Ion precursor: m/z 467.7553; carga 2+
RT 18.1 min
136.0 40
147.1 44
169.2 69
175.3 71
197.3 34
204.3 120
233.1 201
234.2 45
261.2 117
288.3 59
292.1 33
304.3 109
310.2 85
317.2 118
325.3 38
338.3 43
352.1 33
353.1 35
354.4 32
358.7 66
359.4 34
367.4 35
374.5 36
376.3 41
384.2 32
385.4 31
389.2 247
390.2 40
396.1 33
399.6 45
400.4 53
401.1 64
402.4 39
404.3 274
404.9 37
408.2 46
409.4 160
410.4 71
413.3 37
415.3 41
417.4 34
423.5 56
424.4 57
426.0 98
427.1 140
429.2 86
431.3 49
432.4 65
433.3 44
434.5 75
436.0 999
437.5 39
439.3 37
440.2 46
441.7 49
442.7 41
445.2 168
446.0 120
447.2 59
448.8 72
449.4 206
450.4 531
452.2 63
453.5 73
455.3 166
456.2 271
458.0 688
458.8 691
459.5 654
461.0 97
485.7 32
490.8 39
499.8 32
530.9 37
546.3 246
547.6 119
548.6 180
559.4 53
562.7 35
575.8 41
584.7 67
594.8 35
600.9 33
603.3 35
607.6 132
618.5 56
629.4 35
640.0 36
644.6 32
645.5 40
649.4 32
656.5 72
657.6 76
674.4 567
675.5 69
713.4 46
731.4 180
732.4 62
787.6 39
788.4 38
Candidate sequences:
#1 M(ox)LQTQLGK | confident
Error: +0.7 ppm | Share of listed intensity explained: 27% | Backbone bonds with an ion: 6 of 7
Matched peaks:
y1	147.1
y2	204.3
a2	233.1
b2	261.2
y3	317.2
b3	389.2
b3 isotope	390.2
y4	445.2
precursor-H2O 2+	458.8
y5	546.3
y6	674.4
y6 isotope	675.5
b6-H2O	713.4
b6	731.4
b6 isotope	732.4
b7	788.4

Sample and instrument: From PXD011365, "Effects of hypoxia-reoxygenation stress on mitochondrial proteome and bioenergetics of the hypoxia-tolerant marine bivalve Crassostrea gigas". Organism of origin: Magallana gigas. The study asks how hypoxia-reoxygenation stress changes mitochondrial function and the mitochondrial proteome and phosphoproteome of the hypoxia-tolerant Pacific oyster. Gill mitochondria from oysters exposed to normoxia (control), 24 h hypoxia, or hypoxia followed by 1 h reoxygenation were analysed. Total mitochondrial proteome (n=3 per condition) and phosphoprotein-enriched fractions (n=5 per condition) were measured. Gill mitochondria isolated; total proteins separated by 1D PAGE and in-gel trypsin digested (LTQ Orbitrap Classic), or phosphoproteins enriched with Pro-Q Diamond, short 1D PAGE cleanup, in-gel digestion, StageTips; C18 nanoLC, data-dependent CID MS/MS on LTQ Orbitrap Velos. Sample conditions: material: gill mitochondria. The proteins underwent trypsin digestion. For these spectra the fragmentation method was CID. The fragment scans are low resolution (about ±0.5 m/z).